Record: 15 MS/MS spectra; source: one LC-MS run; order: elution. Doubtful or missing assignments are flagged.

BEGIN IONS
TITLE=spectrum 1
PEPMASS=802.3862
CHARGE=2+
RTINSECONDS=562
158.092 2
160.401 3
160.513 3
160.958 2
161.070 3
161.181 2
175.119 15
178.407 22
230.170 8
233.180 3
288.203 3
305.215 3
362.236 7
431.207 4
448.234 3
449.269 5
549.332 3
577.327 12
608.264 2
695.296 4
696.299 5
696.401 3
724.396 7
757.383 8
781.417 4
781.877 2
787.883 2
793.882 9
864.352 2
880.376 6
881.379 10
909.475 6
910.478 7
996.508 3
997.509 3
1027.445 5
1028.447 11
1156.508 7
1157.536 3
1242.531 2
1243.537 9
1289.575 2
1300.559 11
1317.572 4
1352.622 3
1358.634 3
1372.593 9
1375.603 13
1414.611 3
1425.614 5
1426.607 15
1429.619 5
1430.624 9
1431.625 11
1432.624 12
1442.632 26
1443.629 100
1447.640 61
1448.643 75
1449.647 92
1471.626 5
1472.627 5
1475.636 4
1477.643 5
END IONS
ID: [+304.2071]-GSQFGQSC[+57.0215]C[+57.0215]LR (0.90)
Formula: C59[13C]7H107N19[15N]2O21S2
Calculated mass: 1602.7567 Da
Bond coverage: 10 of 10
Protein: Bifunctional glutamate/proline--tRNA ligase (EPRS1, P07814)
Protein positions: 329-339
Protein's organism: Homo sapiens
Stretches of unproven order: none
Interpreted peaks:
y(1): 175.119
b(3): 577.327
b(4): 724.396
b(1): 362.236
y(7): 880.376
b(6): 909.475
b(2): 449.269
y(8): 1027.445
b(5): 781.417
y(5): 695.296
y(3)-NH3: 431.207
b(7) 13C: 997.509
b(7): 996.508
y(3): 448.234
cleaved tag: 305.215
y(2): 288.203
a(4): 696.401
a(3): 549.332
y(10): 1242.531
y(4): 608.264
y(1)-NH3: 158.092

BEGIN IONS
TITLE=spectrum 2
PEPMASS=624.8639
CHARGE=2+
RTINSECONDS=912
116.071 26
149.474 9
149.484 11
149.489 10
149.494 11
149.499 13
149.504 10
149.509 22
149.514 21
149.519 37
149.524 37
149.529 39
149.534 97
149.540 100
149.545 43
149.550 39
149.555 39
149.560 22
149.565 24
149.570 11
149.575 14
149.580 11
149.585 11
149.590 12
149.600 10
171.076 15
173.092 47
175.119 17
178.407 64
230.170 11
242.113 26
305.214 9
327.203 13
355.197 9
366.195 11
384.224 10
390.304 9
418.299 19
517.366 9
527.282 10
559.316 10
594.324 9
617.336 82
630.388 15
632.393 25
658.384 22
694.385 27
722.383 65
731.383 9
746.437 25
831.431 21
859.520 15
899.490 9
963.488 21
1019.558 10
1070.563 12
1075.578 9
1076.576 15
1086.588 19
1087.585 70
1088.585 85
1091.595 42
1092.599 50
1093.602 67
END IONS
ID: [+304.2071]-IVDNLQSR (0.90)
Formula: C47[13C]7H94N14[15N]2O17
Calculated mass: 1247.7158 Da
Bond coverage: 6 of 7
Protein: Phosphopantothenate--cysteine ligase (PPCS, Q9HAB8)
Protein positions: 295-302
Protein's organism: Homo sapiens
Stretches of unproven order: Q6-S7
Interpreted peaks:
y(5): 617.336
b(3): 632.393
b(4): 746.437
y(7): 831.431
b(1): 418.299
y(1): 175.119
b(5): 859.520
cleaved tag: 305.214
b(2): 517.366
a(1): 390.304

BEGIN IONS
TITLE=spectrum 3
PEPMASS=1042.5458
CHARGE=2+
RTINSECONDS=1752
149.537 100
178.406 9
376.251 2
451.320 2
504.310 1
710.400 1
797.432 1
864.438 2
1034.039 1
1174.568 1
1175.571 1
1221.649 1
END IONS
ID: [+304.2071]-AQGSTDYFLSSGDK[+304.2071] (0.90)
Formula: C79[13C]14H144N18[15N]4O31
Calculated mass: 2083.0719 Da
Bond coverage: 7 of 13
Protein: Phytanoyl-CoA dioxygenase domain-containing protein 1 (PHYHD1, Q5SRE7)
Protein positions: 63-76
Protein's organism: Homo sapiens
Stretches of unproven order: G3-D6, Y7-F8, S11-D13
Interpreted peaks:
y(1): 451.320
b(6): 864.438
b(1): 376.251
y(5): 797.432
b(2): 504.310
b(8) 13C: 1175.571
y(4): 710.400
p-NH3(2+): 1034.039
b(8): 1174.568

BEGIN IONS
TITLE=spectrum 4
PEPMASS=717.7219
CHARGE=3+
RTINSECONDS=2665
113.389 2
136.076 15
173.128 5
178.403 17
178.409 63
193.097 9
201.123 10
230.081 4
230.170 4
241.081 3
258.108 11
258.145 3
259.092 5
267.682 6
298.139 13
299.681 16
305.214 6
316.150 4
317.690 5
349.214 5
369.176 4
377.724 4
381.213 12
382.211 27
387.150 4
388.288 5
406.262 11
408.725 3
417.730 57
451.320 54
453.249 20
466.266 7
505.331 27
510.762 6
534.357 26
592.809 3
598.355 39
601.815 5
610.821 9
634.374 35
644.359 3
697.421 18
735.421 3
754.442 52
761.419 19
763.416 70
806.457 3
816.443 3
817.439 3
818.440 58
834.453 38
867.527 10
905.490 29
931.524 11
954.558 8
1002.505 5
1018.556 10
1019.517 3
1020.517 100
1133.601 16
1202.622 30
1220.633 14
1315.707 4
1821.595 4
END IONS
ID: [+304.2071]-TVEEAADLSLGYM[+15.9949]K[+304.2071] (0.99)
Formula: C82[13C]14H157N17[15N]4O31S
Calculated mass: 2150.1426 Da
Bond coverage: 13 of 13
Protein: Isoaspartyl peptidase/L-asparaginase (ASRGL1, Q7L266)
Protein positions: 243-256
Protein's organism: Homo sapiens
Stretches of unproven order: none
Interpreted peaks:
b(7): 1020.517
b(4): 763.416
y(4): 818.440
y(1): 451.320
y(4)-CH4SO: 754.442
y(2): 598.355
b(5): 834.453
b(3): 634.374
b(9)-H2O: 1202.622
b(6): 905.490
b(2): 505.331
y(2)-CH4SO: 534.357
y(3): 761.419
y(3)-CH4SO: 697.421
y(2)(2+): 299.681
b(8): 1133.601
Imm-Y: 136.076
b(9): 1220.633
DLS-H2O internal: 298.139
y(3)(2+): 381.213
y(5): 931.524
AAD internal: 258.108
b(1): 406.262
y(5)-CH4SO: 867.527
y(6): 1018.556
LS internal: 201.123
y(6)-CH4SO: 954.558
y(5)(2+): 466.266
cleaved tag: 305.214
y(2)-CH4SO(2+): 267.682
LS-CO internal: 173.128
y(3)-CH4SO(2+): 349.214
EE internal: 259.092
b(7)-H2O: 1002.505
EAAD internal: 387.150
DLS internal: 316.150
b(10)-H2O: 1315.707
a(4): 735.421
b(5)-H2O: 816.443
SLG internal: 258.145
EE-H2O internal: 241.081
a(5): 806.457

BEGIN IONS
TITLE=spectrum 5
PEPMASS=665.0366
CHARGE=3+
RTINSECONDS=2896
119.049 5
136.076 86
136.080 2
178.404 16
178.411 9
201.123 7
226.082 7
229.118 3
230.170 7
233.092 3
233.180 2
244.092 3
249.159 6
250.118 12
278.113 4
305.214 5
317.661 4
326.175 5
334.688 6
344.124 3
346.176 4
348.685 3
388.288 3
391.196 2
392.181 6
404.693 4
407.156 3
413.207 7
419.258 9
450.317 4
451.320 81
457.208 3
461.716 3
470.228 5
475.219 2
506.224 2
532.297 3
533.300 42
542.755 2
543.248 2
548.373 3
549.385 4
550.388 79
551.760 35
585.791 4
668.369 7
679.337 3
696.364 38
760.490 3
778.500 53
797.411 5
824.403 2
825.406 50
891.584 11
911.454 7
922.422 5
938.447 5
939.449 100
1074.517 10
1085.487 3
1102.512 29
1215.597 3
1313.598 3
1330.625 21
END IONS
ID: [+304.2071]-NNYENYIDIVK[+304.2071] (0.99)
Formula: C78[13C]14H143N17[15N]4O27
Calculated mass: 1992.0813 Da
Bond coverage: 10 of 10
Protein: Polynucleotide 5'-hydroxyl-kinase NOL9 (NOL9, Q5SY16)
Protein positions: 381-391
Protein's organism: Homo sapiens
Stretches of unproven order: none
Interpreted peaks:
b(5): 939.449
Imm-Y: 136.076
y(1): 451.320
y(2): 550.388
y(4): 778.500
b(4): 825.406
b(2): 533.300
b(3): 696.364
b(6): 1102.512
b(8): 1330.625
NY-CO internal: 250.118
y(5): 891.584
a(6): 1074.517
b(1): 419.258
a(3): 668.369
ID-CO internal: 201.123
a(5): 911.454
EN-H2O internal: 226.082
YID internal: 392.181
cleaved tag: 305.214
b(5)-NH3: 922.422
a(4): 797.411
NY internal: 278.113
ID internal: 229.118
EN internal: 244.092
NYE internal: 407.156
b(6)-NH3: 1085.487
b(8)-NH3: 1313.598
y(4)-H2O: 760.490
b(7): 1215.597
b(3)-NH3: 679.337
NYID internal: 506.224
NYI internal: 391.196

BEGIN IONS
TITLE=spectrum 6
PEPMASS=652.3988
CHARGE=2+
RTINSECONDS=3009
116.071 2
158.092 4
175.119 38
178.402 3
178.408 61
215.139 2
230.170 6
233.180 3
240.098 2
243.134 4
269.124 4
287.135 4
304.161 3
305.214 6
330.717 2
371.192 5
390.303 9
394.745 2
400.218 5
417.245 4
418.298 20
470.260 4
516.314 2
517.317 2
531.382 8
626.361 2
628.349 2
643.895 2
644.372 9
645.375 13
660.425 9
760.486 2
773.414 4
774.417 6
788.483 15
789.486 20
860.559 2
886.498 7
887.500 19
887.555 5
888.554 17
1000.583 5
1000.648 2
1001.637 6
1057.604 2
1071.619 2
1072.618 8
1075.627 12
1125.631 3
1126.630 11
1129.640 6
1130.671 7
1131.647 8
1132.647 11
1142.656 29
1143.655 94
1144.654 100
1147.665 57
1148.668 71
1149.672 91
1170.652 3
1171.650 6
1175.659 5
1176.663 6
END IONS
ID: [+304.2071]-IIEQVLER (0.99)
Formula: C52[13C]7H103N13[15N]2O17
Calculated mass: 1302.7832 Da
Bond coverage: 7 of 7
Protein: Vacuolar protein sorting-associated protein 33B (VPS33B, Q9H267)
Protein positions: 524-531
Protein's organism: Homo sapiens
Stretches of unproven order: none
Interpreted peaks:
y(1): 175.119
b(1): 418.298
b(4): 788.483
b(3): 660.425
y(5): 644.372
a(1): 390.303
b(2): 531.382
y(7): 886.498
cleaved tag: 305.214
y(3)-NH3: 400.218
b(5): 887.555
y(2)-NH3: 287.135
y(3): 417.245
y(1)-NH3: 158.092
y(6): 773.414
y(2): 304.161
a(4): 760.486
y(4): 516.314
y(5)-H2O: 626.361

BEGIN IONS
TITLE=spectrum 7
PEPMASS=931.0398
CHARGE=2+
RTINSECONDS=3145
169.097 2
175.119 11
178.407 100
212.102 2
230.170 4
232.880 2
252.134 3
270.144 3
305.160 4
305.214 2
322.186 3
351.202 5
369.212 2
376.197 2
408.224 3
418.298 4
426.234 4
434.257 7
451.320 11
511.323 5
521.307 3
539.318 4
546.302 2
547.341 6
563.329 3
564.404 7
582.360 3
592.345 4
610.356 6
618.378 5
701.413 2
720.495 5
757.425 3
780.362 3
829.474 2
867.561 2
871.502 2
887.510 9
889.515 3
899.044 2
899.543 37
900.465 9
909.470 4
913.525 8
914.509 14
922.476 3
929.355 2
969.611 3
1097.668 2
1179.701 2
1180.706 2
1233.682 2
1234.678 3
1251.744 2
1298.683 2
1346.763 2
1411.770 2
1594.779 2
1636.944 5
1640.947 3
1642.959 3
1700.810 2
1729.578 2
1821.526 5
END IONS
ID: [+304.2071]-ELAM[+15.9949]QTFGVLK[+304.2071] (0.90)
Formula: C72[13C]14H143N15[15N]4O23S
Calculated mass: 1860.0676 Da
Bond coverage: 7 of 10
Protein: ATP-dependent RNA helicase DDX18 (DDX18, Q9NVP1)
Protein positions: 262-272
Protein's organism: Homo sapiens
Stretches of unproven order: M4-T6, G8-V9
Interpreted peaks:
y(1): 451.320
b(1): 434.257
y(2): 564.404
b(2): 547.341
b(3): 618.378
y(4): 720.495
y(5): 867.561
cleaved tag: 305.214
y(8)-CH4SO 13C: 1180.706
p-CH4SO(2+): 899.044
b(5)-CH4SO: 829.474
b(10)-CH4SO: 1346.763
b(9)-CH4SO: 1233.682
y(8)-CH4SO: 1179.701
b(4)-CH4SO: 701.413

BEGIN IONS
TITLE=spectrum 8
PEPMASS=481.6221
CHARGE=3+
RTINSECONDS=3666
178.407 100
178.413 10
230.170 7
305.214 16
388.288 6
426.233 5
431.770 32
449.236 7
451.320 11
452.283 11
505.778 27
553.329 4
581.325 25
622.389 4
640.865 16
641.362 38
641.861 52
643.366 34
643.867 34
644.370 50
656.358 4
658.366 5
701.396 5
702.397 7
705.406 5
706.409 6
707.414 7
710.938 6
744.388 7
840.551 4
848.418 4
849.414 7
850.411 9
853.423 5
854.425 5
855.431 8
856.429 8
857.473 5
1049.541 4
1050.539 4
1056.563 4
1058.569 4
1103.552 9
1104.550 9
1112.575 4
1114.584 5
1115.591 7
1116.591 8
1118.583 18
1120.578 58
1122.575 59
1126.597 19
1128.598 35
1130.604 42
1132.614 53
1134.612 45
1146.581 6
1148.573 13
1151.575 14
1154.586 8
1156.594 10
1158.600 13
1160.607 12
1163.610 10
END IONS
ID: [+304.2071]-EFNPSLK[+304.2071] (0.65)
Interpreted peaks:
y(5)(2+): 431.770
b(2): 581.325
cleaved tag: 305.214
y(1): 451.320
a(2): 553.329

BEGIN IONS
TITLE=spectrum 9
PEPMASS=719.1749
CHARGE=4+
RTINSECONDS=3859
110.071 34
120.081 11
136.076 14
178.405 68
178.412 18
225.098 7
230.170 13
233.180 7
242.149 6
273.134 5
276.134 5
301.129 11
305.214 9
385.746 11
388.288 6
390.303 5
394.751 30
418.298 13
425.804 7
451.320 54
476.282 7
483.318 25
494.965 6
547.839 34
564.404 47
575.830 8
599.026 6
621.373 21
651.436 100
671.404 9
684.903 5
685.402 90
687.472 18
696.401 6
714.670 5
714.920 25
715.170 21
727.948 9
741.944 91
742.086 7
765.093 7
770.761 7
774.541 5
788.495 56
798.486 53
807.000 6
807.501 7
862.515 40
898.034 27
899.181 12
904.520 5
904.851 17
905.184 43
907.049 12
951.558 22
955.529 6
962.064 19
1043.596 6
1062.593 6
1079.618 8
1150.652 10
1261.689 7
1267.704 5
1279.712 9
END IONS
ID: [+304.2071]-IK[+304.2071]DEFQLLQAQYHSLK[+304.2071] (0.99)
Formula: C114[13C]21H216N26[15N]6O35
Calculated mass: 2872.6632 Da
Bond coverage: 15 of 15
Protein: TLE family member 5 (TLE5, Q08117)
Protein positions: 29-44
Protein's organism: Homo sapiens
Stretches of unproven order: none
Interpreted peaks:
y(3): 651.436
b(7)(2+): 741.944
b(6)(2+): 685.402
y(4): 788.495
y(1): 451.320
b(8)(2+): 798.486
y(2): 564.404
b(9)(2+): 862.515
b(4)(2+): 547.839
Imm-H: 110.071
y(4)(2+): 394.751
b(10)(2+): 898.034
b(3)(2+): 483.318
p-NH3(4+): 714.920
y(5): 951.558
b(5)(2+): 621.373
p-NH3(4+) 13C: 715.170
b(11)(2+): 962.064
Imm-Y: 136.076
b(1): 418.298
y(4)-H2O(2+): 385.746
YH internal: 301.129
Imm-F: 120.081
y(7): 1150.652
cleaved tag: 305.214
y(6): 1079.618
y(7)(2+): 575.830
b(2)(2+): 425.804
b(14)(3+): 770.761
HS internal: 225.098
y(5)(2+): 476.282
y(8)-NH3: 1261.689
b(12)(2+): 1043.596
QL internal: 242.149
y(6)-NH3: 1062.593
y(9)(2+): 696.401
p-H2O(4+): 714.670
YH-CO internal: 273.134
a(1): 390.303
FQ internal: 276.134

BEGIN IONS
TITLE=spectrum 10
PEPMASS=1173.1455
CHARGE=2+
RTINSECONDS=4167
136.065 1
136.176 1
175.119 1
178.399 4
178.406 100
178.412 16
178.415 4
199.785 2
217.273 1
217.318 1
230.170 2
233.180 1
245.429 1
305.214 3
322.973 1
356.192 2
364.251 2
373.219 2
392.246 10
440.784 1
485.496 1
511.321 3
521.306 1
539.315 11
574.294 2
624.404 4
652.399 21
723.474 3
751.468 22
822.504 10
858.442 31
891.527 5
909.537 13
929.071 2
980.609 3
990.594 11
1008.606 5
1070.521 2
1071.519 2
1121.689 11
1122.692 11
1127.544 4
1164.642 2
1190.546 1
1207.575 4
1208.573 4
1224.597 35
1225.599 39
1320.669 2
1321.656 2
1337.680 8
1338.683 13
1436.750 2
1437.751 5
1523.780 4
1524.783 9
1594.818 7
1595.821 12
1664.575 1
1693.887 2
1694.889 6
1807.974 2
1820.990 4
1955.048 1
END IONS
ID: [+304.2071]-SFLVASVLPGPDGNINSPTR (0.99)
Formula: C98[13C]7H170N26[15N]2O32
Calculated mass: 2344.2711 Da
Bond coverage: 14 of 19
Protein: Pogo transposable element with ZNF domain (POGZ, Q7Z3K3)
Protein positions: 1322-1341
Protein's organism: Homo sapiens
Stretches of unproven order: P11-D12, G13-I15, N16-S17, P18-T19
Interpreted peaks:
y(12) 13C: 1225.599
y(12): 1224.597
y(8): 858.442
b(4): 751.468
b(3): 652.399
b(6): 909.537
y(13) 13C: 1338.683
y(16) 13C: 1595.821
b(8) 13C: 1122.692
b(8): 1121.689
b(7)-H2O: 990.594
b(2): 539.315
b(5): 822.504
b(1): 392.246
y(13): 1337.680
y(16): 1594.818
b(7): 1008.606
b(6)-H2O: 891.527
y(11): 1127.544
a(3): 624.404
y(15): 1523.780
y(12)-NH3 13C: 1208.573
y(12)-NH3: 1207.575
a(4): 723.474
cleaved tag: 305.214
a(2): 511.321
a(7): 980.609
y(14): 1436.750
y(3): 373.219
y(17): 1693.887
y(10) 13C: 1071.519
y(3)-NH3: 356.192
a(1): 364.251
y(10): 1070.521
y(5): 574.294
b(17)-H2O: 1955.048
y(1): 175.119
b(2)-H2O: 521.306

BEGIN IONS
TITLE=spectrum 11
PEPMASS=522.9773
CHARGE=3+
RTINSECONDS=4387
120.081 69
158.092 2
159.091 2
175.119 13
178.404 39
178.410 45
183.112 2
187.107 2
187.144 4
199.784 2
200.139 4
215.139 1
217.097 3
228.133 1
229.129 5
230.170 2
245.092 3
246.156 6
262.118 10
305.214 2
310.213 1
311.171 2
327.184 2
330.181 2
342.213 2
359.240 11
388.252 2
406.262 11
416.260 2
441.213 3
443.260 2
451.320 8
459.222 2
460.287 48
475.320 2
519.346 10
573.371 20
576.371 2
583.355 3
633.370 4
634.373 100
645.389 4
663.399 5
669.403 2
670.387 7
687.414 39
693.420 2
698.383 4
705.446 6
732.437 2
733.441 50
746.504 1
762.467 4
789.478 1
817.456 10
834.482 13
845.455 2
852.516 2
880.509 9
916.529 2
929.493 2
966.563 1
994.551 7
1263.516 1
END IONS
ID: [+304.2071]-TLDVFNITIAR (0.99)
Formula: C65[13C]7H120N16[15N]2O20
Calculated mass: 1565.9102 Da
Bond coverage: 10 of 10
Protein: Intermembrane lipid transfer protein VPS13A (VPS13A, Q96RL7)
Protein positions: 392-402
Protein's organism: Homo sapiens
Stretches of unproven order: none
Interpreted peaks:
b(3): 634.373
Imm-F: 120.081
b(4): 733.441
y(4): 460.287
y(6): 687.414
y(5): 573.371
y(7): 834.482
y(1): 175.119
b(1): 406.262
y(3): 359.240
y(7)-NH3: 817.456
FN internal: 262.118
b(2): 519.346
b(5): 880.509
b(6): 994.551
y(6)-NH3: 670.387
y(2): 246.156
a(4): 705.446
y(2)-NH3: 229.129
IT-CO internal: 187.144
NI-CO internal: 200.139
a(5): 852.516
y(1)-NH3: 158.092
y(3)-NH3: 342.213
y(4)-NH3: 443.260
y(6)-H2O: 669.403
cleaved tag: 305.214
y(8)-NH3: 916.529
a(6): 966.563
NI internal: 228.133
IT internal: 215.139

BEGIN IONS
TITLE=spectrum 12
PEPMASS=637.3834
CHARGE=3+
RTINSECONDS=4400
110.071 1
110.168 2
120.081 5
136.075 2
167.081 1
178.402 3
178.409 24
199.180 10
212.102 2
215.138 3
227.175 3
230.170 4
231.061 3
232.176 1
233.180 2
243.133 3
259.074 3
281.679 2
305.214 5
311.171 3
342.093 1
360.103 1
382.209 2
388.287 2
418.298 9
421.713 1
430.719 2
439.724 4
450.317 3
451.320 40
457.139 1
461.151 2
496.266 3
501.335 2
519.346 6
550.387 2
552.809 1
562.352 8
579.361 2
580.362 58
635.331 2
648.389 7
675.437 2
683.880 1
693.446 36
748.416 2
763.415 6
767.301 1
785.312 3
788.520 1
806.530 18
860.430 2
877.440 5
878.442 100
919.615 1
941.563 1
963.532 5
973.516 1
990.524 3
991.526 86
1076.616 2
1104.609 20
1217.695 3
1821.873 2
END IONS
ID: [+304.2071]-LTEDDLILLEK[+304.2071] (0.99)
Formula: C74[13C]14H150N14[15N]4O27
Calculated mass: 1909.1269 Da
Bond coverage: 10 of 10
Protein: Phospholipase A-2-activating protein (PLAA, Q9Y263)
Protein positions: 568-578
Protein's organism: Homo sapiens
Stretches of unproven order: none
Interpreted peaks:
b(5): 878.442
b(6): 991.526
y(2): 580.362
y(1): 451.320
y(3): 693.446
b(7): 1104.609
y(4): 806.530
LI-CO internal: 199.180
b(1): 418.298
y(2)-H2O: 562.352
b(3): 648.389
b(4): 763.415
b(2): 519.346
a(6): 963.532
cleaved tag: 305.214
LE-CO internal: 215.138
LI internal: 227.175
b(8): 1217.695
LE internal: 243.133
DD internal: 231.061
TEDD internal: 461.151
a(7): 1076.616
b(2)-H2O: 501.335
y(2)-H2O(2+): 281.679
b(5)-H2O: 860.430
y(3)-H2O: 675.437
EDD internal: 360.103
b(6)-H2O: 973.516
y(4)-H2O: 788.520
y(5): 919.615
EDD-H2O internal: 342.093

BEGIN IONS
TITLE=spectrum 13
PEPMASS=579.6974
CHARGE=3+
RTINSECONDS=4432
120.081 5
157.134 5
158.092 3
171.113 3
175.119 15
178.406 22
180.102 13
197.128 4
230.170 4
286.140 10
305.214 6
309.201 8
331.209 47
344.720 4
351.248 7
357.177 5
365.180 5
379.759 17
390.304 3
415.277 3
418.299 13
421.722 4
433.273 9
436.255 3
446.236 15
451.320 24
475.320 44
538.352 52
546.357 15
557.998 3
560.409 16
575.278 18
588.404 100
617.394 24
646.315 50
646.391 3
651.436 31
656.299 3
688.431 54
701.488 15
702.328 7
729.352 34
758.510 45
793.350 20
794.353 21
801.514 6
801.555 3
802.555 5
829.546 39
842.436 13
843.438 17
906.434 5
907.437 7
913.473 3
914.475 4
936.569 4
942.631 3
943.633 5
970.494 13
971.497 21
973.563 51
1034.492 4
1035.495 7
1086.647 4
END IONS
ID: [+304.2071]-QLAALGDILSK[+304.2071] (0.99)
Formula: C66[13C]14H139N15[15N]4O22
Calculated mass: 1736.0693 Da
Bond coverage: 9 of 10
Protein: Rho guanine nucleotide exchange factor 11 (ARHGEF11, O15085)
Protein positions: 453-463
Protein's organism: Homo sapiens
Stretches of unproven order: G6-D7
Interpreted peaks:
b(4): 688.431
y(2): 538.352
b(7): 973.563
y(3): 651.436
b(3): 617.394
y(1): 451.320
b(2): 546.357
LGD internal: 286.140
b(1): 433.273
cleaved tag: 305.214
b(5): 801.514
ALGD internal: 357.177
b(8): 1086.647
y(6): 936.569

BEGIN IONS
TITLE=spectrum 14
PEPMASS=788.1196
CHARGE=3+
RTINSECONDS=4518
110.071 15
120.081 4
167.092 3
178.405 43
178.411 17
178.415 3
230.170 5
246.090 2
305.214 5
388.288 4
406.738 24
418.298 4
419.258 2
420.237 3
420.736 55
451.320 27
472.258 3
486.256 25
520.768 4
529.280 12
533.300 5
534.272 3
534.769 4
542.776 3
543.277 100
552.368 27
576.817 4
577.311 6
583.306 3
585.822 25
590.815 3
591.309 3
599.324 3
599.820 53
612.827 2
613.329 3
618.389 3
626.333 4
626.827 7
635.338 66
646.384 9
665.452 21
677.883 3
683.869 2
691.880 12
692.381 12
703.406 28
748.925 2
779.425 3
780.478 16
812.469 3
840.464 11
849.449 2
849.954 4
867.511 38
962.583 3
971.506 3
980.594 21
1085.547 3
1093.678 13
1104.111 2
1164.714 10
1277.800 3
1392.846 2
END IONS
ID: [+304.2071]-NGGLGHMNIALLSDLTK[+304.2071] (0.99)
Formula: C91[13C]14H178N24[15N]4O30S
Calculated mass: 2361.3335 Da
Bond coverage: 15 of 16
Protein: Thioredoxin-dependent peroxide reductase, mitochondrial (PRDX3, P30048)
Protein positions: 150-166
Protein's organism: Homo sapiens
Stretches of unproven order: none
Interpreted peaks:
b(8)(2+): 543.277
b(10)(2+): 635.338
b(6)(2+): 420.736
b(9)(2+): 599.820
y(5): 867.511
b(5): 703.406
y(2): 552.368
y(1): 451.320
b(7)(2+): 486.256
y(3): 665.452
y(6): 980.594
y(4): 780.478
Imm-H: 110.071
y(7): 1093.678
b(11)(2+) 13C: 692.381
b(11)(2+): 691.880
b(6): 840.464
y(8): 1164.714
b(4): 646.384
b(10)-NH3(2+): 626.827
cleaved tag: 305.214
b(3): 533.300
b(10)-H2O(2+): 626.333
b(8)-NH3(2+): 534.769
a(6): 812.469
b(8)-H2O(2+): 534.272
y(9): 1277.800
y(6)-H2O: 962.583
b(9)-NH3(2+): 591.309
a(4): 618.389
b(7): 971.506
b(8): 1085.547
b(9)-H2O(2+): 590.815
b(1): 419.258
MN internal: 246.090
b(14)(2+): 849.449

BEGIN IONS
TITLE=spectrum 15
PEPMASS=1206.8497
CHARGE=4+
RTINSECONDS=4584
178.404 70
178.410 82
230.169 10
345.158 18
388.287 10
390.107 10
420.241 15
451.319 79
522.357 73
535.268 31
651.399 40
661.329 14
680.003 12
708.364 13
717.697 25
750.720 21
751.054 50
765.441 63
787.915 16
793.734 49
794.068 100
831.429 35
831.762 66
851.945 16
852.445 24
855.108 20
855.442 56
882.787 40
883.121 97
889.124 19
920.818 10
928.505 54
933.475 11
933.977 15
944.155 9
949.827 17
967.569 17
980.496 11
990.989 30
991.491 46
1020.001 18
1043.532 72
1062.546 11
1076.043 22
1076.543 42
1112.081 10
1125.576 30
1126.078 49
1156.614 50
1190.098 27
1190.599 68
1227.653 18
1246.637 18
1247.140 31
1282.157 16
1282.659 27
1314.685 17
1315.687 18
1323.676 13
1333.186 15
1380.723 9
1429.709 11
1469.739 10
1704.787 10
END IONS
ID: [+304.2071]-DDK[+304.2071]PVNC[+57.0215]HQYDGLVELATIC[+57.0215]ALC[+57.0215]NDSALDYNEAK[+304.2071] (0.99)
Formula: C188[13C]21H330N48[15N]6O69S3
Calculated mass: 4823.3662 Da
Bond coverage: 23 of 33
Protein: Sarcoplasmic/endoplasmic reticulum calcium ATPase 2 (ATP2A2, P16615)
Protein positions: 398-431
Protein's organism: Homo sapiens
Stretches of unproven order: P4-H8, T18-N24
Interpreted peaks:
b(15)(3+) 13C: 794.068
y(1): 451.319
y(2): 522.357
y(6): 1043.532
b(15)(2+) 13C: 1190.599
b(16)(3+) 13C: 831.762
y(4): 765.441
b(17)(3+) 13C: 855.442
y(5): 928.505
y(7): 1156.614
b(14)(3+) 13C: 751.054
b(15)(3+): 793.734
b(14)(2+) 13C: 1126.078
b(11)(2+) 13C: 991.491
b(13)(2+) 13C: 1076.543
y(3): 651.399
b(16)(3+): 831.429
b(16)(2+) 13C: 1247.140
b(2): 535.268
b(14)(2+): 1125.576
b(11)(2+): 990.989
b(17)(2+) 13C: 1282.659
b(15)(2+): 1190.098
b(13)(3+): 717.697
b(9)(2+) 13C: 852.445
b(13)(2+): 1076.043
b(14)(3+): 750.720
b(17)(3+): 855.108
y(8): 1227.653
b(16)(2+): 1246.637
IC[+57.0215]A internal: 345.158
y(9) 13C: 1315.687
y(9): 1314.685
b(3): 967.569
b(9)(2+): 851.945
b(8)(2+): 787.915
b(17)(2+): 1282.157
b(1): 420.241
b(10)(2+) 13C: 933.977
b(18)-H2O(2+): 1323.676
b(12)(3+): 680.003
y(10): 1429.709
b(10)(2+): 933.475
C[+57.0215]ND internal: 390.107
b(19)-NH3(2+): 1380.723

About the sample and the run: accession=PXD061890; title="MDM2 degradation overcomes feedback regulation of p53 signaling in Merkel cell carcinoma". Source organism: Homo sapiens. The digestion used trypsin. Data were collected with HCD fragmentation on Orbitrap Fusion Lumos.